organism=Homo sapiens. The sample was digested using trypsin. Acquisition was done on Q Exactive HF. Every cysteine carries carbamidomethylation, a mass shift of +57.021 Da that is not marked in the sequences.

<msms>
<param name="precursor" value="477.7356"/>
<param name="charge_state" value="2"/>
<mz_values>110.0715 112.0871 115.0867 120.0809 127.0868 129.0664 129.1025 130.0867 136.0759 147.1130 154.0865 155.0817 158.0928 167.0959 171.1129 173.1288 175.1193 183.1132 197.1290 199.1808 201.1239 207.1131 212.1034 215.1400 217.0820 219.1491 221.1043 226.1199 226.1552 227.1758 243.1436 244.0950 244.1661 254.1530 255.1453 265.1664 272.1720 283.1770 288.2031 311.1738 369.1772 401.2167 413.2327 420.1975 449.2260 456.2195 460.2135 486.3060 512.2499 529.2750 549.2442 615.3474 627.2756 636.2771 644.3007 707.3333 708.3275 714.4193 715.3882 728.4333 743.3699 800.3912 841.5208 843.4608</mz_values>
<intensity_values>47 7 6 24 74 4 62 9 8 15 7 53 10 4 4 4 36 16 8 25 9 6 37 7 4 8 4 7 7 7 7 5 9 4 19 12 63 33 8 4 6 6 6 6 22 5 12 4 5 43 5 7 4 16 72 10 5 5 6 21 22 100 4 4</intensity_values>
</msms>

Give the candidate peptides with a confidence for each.
GPGVDQEPR (confident)

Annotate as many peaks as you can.
imm R-NH3 112.0871; a2 127.0868; b2 155.0817; y1-NH3 158.0928; y1 175.1193; b3 212.1034; int DQ 244.0950; y2-NH3 255.1453; y2 272.1720; a4 283.1770; b4 311.1738; int PGVD 369.1772; y3 401.2167; y8++ 449.2260; y4-NH3 512.2499; y4 529.2750; y5-NH3 627.2756; y5 644.3007; y6 743.3699; y7 800.3912

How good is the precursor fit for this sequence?
Computed m/z 477.7356, giving 0.0 ppm error.

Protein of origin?
Desmocollin-2 (DSC2, Q02487), residues 175 to 183.